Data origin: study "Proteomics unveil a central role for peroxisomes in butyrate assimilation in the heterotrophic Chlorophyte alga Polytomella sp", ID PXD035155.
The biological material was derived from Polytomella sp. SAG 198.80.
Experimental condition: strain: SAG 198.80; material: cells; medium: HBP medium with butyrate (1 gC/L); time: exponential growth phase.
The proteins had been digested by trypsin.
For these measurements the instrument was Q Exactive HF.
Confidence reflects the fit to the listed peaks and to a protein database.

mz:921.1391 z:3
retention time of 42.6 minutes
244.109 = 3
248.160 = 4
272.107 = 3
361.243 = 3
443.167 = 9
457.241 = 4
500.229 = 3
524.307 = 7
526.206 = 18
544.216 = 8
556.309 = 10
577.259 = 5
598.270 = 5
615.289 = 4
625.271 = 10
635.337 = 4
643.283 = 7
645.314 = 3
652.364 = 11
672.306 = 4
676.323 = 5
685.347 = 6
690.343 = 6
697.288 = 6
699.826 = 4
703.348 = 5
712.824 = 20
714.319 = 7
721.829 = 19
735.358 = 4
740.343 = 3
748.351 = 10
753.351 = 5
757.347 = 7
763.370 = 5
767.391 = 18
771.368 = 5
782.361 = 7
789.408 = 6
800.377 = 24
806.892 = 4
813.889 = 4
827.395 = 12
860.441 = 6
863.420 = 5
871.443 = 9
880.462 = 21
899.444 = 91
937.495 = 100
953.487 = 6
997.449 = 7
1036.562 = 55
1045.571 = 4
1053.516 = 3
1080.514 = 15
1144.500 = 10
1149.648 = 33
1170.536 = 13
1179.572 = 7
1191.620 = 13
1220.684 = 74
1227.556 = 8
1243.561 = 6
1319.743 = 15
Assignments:
248.160  y(2) +TK
361.243  y(3) +I
524.307  y(4) +Y
652.364  y(5) +Q
767.391  y(6) +D
937.495  y(8) +GL
1036.562  y(9) +V
1149.648  y(10) +L
1220.684  y(11) +A
1319.743  y(12) +V
457.241  b(4)
556.309  b(5) +V
685.347  b(6) +E
800.377  b(7) +D
899.444  b(8) +V
1170.536  b(10) +PC(pam)
1227.556  b(11) +G
721.829  b(13)++ +NT
771.368  b(14)++ +V
806.892  b(15)++ +A
863.420  b(16)++ +L
635.337  y(5)-NH3
782.361  b(7)-H2O
577.259  b(10)-NH3++
712.824  b(13)-H2O++
871.443  a(8)
244.109  int(PC(pam)-CO)
272.107  int(PC(pam))
443.167  int(PC(pam)GN)
544.216  int(PC(pam)GNT)
643.283  int(PC(pam)GNTV)
Best match: KQEAVEDVPC(pam)GNTVALVGLDQYITK
ID confidence: moderate, 75%
Also possible: none of these, very weak, 25%